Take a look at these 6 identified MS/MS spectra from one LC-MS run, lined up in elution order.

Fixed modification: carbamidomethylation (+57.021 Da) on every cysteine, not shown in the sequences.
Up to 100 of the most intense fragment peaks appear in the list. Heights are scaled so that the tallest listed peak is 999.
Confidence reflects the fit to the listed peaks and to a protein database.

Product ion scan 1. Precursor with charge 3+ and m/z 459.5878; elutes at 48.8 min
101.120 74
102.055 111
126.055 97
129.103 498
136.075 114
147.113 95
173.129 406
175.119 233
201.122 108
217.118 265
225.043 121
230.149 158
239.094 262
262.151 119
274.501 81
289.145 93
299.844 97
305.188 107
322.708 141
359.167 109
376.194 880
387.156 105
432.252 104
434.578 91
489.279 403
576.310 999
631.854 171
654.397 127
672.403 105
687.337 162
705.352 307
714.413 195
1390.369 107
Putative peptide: TKK[GG]SLESINSR
Confidence: high
Lower-ranked matches: TK[GG]KSLESINSR, very low
The fragments leave the site open.
Chemical formula: C56H101N19O21
Precursor error: -0.3 ppm
Matched intensity: 60%
Backbone bonds with an ion: 7 of 10
Identified fragments, taking the likeliest candidate: [(102.06, "imm(E)"), (173.13, "int(SL-28)"), (175.12, "y1"), (201.12, "int(SL)"), (230.15, "b2"), (262.15, "y2"), (359.17, "y3-17"), (376.19, "y3"), (489.28, "y4"), (576.31, "y5"), (654.40, "b5-18"), (672.40, "b5"), (687.34, "y6-18"), (705.35, "y6")]

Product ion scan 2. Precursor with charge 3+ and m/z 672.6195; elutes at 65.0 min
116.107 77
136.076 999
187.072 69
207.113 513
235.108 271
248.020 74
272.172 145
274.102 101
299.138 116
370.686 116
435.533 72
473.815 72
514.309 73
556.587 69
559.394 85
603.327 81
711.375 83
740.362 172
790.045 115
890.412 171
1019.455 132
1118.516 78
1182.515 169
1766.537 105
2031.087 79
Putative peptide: AYADSYYYEDGGM[Oxidation]K[GG]PR
Confidence: high
Lower-ranked matches: none
Chemical formula: C88H122N22O31S
Precursor error: -0.0 ppm
Matched intensity: 67%
Backbone bonds with an ion: 6 of 15
Identified fragments: [(136.08, "imm(Y)"), (187.07, "int(AD)"), (207.11, "a2"), (235.11, "b2"), (272.17, "y2"), (274.10, "int(ADS)"), (514.31, "y3"), (890.41, "y7"), (1019.46, "y8"), (1118.52, "y9-64"), (1182.52, "y9")]

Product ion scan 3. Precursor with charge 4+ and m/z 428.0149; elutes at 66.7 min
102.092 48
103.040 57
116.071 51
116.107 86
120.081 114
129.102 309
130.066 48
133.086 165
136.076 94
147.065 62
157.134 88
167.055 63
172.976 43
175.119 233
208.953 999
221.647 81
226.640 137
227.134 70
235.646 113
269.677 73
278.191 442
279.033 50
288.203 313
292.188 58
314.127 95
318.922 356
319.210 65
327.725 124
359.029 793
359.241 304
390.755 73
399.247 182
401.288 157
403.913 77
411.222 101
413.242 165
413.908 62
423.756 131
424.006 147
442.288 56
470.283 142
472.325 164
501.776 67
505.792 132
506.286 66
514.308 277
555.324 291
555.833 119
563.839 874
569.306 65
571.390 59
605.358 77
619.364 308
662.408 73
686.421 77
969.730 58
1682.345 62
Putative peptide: NRKAIVERAAQLAIR
Confidence: very high
Lower-ranked matches: none
Chemical formula: C73H133N27O20
Precursor error: +4.9 ppm
Matched intensity: 40%
Backbone bonds with an ion: 8 of 14
Identified fragments: [(175.12, "y1"), (226.64, "b4-18^2+"), (227.13, "b4-17^2+"), (235.65, "b4^2+"), (288.20, "y2"), (292.19, "b5^2+"), (359.24, "y3"), (399.25, "b3"), (413.24, "b11^3+"), (423.76, "p-17^4+"), (424.01, "p-17^4+ 13C"), (442.29, "a4"), (470.28, "b4"), (472.33, "y4"), (505.79, "y9-17^2+"), (514.31, "y9^2+"), (563.84, "y10^2+"), (619.36, "b11^2+")]

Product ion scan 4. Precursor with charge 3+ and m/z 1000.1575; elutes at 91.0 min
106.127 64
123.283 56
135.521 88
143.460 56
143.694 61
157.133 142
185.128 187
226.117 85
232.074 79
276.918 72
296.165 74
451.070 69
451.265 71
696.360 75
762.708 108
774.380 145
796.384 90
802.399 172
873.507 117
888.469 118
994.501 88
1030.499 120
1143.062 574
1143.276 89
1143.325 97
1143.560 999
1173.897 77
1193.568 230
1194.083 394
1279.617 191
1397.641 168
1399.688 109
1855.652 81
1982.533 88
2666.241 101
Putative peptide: ALEEGLTPQEICDK[GG]YHIIHADIYR
Confidence: high
Lower-ranked matches: none
Chemical formula: C132H204N36O42S
Precursor error: -4.9 ppm
Matched intensity: 51%
Backbone bonds with an ion: 6 of 23
Identified fragments: [(157.13, "a2"), (185.13, "b2"), (296.17, "b3-18"), (451.27, "y3"), (696.36, "b7-18"), (774.38, "y6"), (994.50, "p-17^3+"), (1030.50, "y15^2+"), (1143.06, "y17^2+"), (1143.56, "y17^2+ 13C"), (1193.57, "y18^2+")]

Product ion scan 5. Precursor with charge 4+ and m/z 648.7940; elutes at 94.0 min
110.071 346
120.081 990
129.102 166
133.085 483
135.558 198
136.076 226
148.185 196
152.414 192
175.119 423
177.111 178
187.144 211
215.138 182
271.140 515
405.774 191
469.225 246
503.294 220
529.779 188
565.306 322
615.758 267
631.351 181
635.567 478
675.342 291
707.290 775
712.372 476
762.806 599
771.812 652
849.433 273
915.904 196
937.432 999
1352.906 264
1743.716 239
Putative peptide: IK[GG]FGDFDIEDSDSCHFNYLR
Confidence: high
Lower-ranked matches: none
Chemical formula: C114H162N30O38S
Precursor error: +3.2 ppm
Matched intensity: 63%
Backbone bonds with an ion: 9 of 19
Identified fragments: [(110.07, "imm(H)"), (120.08, "imm(F)"), (136.08, "imm(Y)"), (175.12, "y1"), (469.23, "b7^2+"), (503.29, "b3"), (565.31, "y4"), (675.34, "b5"), (707.29, "y11^2+"), (712.37, "y5"), (762.81, "y12-18^2+"), (771.81, "y12^2+"), (849.43, "y6"), (937.43, "b7"), (1743.72, "b14")]

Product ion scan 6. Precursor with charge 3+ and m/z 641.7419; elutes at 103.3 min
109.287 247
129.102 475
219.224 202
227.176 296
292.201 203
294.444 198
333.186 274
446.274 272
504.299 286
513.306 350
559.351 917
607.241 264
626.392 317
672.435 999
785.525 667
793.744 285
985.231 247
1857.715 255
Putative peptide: KLRASITPGTILIILTGR
Confidence: high
Lower-ranked matches: none
Chemical formula: C87H159N25O23
Precursor error: -0.1 ppm
Matched intensity: 65%
Backbone bonds with an ion: 6 of 17
Identified fragments: [(227.18, "int(IL)"), (333.19, "y3"), (446.27, "y4"), (504.30, "b10-18^2+"), (513.31, "b10^2+"), (559.35, "y5"), (626.39, "b12^2+"), (672.44, "y6"), (785.53, "y7")]

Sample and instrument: Sample origin: Homo sapiens. Recorded for this sample: strain: HCT116; material: cells; health: colon carcinoma; treatment: untreated; dose: 0 M; time: 0 min; extract: di-Gly peptide enrichment of TUBE-captured ubiquitylated proteins. Cleaved with trypsin. Source instrument: Q Exactive.